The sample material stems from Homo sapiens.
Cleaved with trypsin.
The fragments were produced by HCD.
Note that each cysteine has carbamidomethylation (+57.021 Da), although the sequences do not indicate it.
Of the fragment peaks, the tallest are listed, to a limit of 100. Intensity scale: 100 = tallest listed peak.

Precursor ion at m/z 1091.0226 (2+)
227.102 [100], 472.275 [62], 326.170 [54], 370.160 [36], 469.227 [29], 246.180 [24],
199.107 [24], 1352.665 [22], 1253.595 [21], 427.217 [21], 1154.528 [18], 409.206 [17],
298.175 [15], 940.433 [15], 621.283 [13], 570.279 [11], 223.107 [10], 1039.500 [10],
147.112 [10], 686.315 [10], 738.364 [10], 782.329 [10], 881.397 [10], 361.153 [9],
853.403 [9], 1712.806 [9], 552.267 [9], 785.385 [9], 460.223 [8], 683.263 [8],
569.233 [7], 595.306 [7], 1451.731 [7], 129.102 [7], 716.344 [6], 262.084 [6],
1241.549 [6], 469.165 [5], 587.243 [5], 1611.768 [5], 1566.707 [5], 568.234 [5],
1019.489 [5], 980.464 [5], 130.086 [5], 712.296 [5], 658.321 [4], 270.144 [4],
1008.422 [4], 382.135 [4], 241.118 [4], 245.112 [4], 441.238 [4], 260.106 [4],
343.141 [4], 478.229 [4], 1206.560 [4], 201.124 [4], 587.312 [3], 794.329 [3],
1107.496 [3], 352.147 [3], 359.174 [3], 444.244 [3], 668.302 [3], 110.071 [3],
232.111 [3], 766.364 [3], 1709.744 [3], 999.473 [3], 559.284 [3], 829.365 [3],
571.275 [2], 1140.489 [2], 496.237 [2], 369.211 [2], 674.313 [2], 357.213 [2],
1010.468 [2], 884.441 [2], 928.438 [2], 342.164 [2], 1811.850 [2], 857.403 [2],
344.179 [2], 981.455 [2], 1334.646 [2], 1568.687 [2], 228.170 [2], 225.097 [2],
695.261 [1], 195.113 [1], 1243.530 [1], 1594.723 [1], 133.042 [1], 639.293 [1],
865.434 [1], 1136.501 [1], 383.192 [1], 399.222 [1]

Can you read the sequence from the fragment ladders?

The 2+ precursor at m/z 1091.0226 corresponds to a neutral mass of 2180.031 Da.

Stepping through the y ions from the C-terminus, beginning from water plus a proton (19.018):
y1 147.112: +128.094 = K
y2 246.180: +99.068 = V
y4 472.275: +226.095 = possibly E + P (order not shown)
y6 716.344: +244.069 = possibly D + E, or M(+15.99) + P (order not shown)
y7 853.403: +137.059 = H
y8 940.433: +87.030 = S
y9 1039.500: +99.067 = V
y10 1154.528: +115.028 = D
y11 1253.595: +99.067 = V
y12 1352.665: +99.070 = V
y13 1451.731: +99.066 = V
y14 1611.768: +160.037 = C(+57.02)
y15 1712.806: +101.038 = T
Remainder from the last y ion to MH+: 468.23 = a gap, not read here

With a proton (1.007) as the starting point, the b ladder from the N-terminus reads:
b? 241.118: +240.111 = a gap, not read here
b? 370.160: +129.042 = E
b? 469.227: +99.067 = V
b? 570.279: +101.052 = T
b? 829.365: +259.086 = possibly C(+57.02) + V, or M + Q (order not shown)
b? 928.438: +99.073 = V
b? 1594.723: +666.285 = a gap, not read here

The complement of y 716.344 lies 129.02 from b 1594.723: E
The complement of y 472.275 lies 115.05 from b 1594.723: D

Combined: [gap 240.111]EVTCVVVDVSHED[gap 226.095]VK. These steps give only the mass of each gap.

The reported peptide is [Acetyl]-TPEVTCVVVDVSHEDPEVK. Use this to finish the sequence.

240.111: [Acetyl]-TP, 240.111 by calculation
226.095: PE, 226.095 by calculation
Total: 2180.031 Da calculated, 2180.031 Da from the precursor.

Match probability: 99%
Peaks accounted for:
227.102: internal PE
472.275: y4
326.170: internal PEV
370.160: b3
469.227: b4
246.180: y2
199.107: internal PE-CO
1352.665: y12
1253.595: y11
427.217: internal PEVT
1154.528: y10
940.433: y8
570.279: b5
223.107: b2-H2O
1039.500: y9
147.112: y1
686.315: internal PEVTCV
361.153: internal VTC
853.403: y7
1712.806: y15
552.267: b5-H2O
460.223: internal VTCV
1451.731: y13
129.102: y1-H2O
716.344: y6
262.084: internal TC
469.165: internal SHED
587.243: internal PEVTC
1611.768: y14
1019.489: y18^2
130.086: y1-NH3
712.296: b6-H2O
382.135: internal HED
241.118: b2
260.106: internal CV
343.141: internal VTC-H2O
201.124: internal VT
352.147: b3-H2O
359.174: internal CVV
110.071: immonium H
232.111: internal CV-CO
829.365: b7
357.213: y3-H2O
928.438: b8
342.164: a3
1334.646: y12-H2O
228.170: y2-H2O
225.097: internal SH
1594.723: b14
133.042: immonium C(cam)